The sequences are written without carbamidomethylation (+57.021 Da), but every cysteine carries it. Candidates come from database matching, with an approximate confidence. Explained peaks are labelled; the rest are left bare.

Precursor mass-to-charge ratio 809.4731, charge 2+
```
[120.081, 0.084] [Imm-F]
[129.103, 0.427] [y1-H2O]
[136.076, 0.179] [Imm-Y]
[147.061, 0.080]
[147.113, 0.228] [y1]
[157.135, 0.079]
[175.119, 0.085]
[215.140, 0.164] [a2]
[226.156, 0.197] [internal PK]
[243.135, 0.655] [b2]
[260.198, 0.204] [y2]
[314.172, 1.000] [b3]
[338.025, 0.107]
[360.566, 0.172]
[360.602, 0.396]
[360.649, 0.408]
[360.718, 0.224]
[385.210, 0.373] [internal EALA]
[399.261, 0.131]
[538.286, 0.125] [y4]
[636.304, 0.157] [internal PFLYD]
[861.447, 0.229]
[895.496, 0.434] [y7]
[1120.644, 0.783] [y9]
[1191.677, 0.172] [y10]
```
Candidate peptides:
1) IEALAPKPFLYDLK | 0.99
Explained intensity: 73%
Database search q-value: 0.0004
Protein: Small nuclear ribonucleoprotein F (snrpf, Q54XP2)
Observed mass: 1616.932 Da

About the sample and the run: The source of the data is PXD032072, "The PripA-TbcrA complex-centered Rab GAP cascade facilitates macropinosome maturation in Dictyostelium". The sample was prepared from Dictyostelium discoideum. Digestion: trypsin. Instrument: Q Exactive (fragmentation by HCD).